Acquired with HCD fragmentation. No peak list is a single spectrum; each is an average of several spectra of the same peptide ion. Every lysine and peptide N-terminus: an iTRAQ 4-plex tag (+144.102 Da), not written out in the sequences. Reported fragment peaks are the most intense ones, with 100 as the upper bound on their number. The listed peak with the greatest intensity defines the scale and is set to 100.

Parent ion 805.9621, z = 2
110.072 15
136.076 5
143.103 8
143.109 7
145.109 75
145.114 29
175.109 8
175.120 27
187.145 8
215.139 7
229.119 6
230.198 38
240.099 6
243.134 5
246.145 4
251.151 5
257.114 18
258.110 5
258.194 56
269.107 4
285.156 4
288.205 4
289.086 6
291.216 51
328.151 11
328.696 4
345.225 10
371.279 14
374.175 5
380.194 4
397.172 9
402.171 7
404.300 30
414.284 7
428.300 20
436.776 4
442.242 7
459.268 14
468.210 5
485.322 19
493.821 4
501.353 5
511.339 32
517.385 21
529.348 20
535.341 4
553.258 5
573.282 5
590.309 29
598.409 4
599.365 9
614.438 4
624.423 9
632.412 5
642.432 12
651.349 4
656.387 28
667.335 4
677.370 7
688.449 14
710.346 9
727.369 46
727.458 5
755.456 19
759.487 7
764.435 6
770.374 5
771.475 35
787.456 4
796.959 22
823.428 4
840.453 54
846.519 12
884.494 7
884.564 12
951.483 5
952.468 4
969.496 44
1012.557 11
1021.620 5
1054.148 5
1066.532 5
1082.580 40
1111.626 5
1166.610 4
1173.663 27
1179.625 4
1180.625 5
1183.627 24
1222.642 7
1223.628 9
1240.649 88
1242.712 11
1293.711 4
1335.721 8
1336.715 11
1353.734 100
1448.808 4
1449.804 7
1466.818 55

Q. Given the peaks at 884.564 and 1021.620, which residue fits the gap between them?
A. The distance between the peaks is 137.056, which fits the residue mass of histidine (H), 137.059.

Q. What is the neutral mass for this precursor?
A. With 1.00728 as the proton mass, (m/z − 1.00728) × 2 = 1609.910 Da.

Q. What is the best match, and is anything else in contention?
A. ILGTLELHMNGLR (0.99)

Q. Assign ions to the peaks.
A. 110.072 is imm(H); 145.109 is cleaved tag; 175.120 is y1; 187.145 is TL-CO internal; 215.139 is TL internal; 230.198 is a1; 243.134 is LE internal; 251.151 is LH internal; 258.194 is b1; 269.107 is HM internal; 285.156 is NGL internal; 288.205 is y2; 345.225 is y3; 371.279 is b2; 380.194 is ELH internal; 428.300 is b3; 442.242 is y4-NH3; 459.268 is y4; 501.353 is a4; 511.339 is b4-H2O; 529.348 is b4; 573.282 is y5-NH3; 590.309 is y5; 614.438 is a5; 624.423 is b5-H2O; 642.432 is b5; 677.370 is y12²⁺; 710.346 is y6-NH3; 727.369 is y6; 771.475 is b6; 796.959 is precursor-H2O²⁺; 823.428 is y7-NH3; 840.453 is y7; 884.564 is b7; 951.483 is y8-H2O; 952.468 is y8-NH3; 969.496 is y8; 1021.620 is b8; 1082.580 is y9; 1166.610 is y10-NH3; 1183.627 is y10; 1222.642 is y11-H2O; 1223.628 is y11-NH3; 1240.649 is y11; 1335.721 is y12-H2O; 1336.715 is y12-NH3; 1353.734 is y12

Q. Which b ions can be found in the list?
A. b1, b2, b3, b4, b5, b6, b7 and b8.

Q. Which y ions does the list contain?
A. y1, y2, y3, y4, y5, y6, y7, y8, y9, y10, y11 and y12.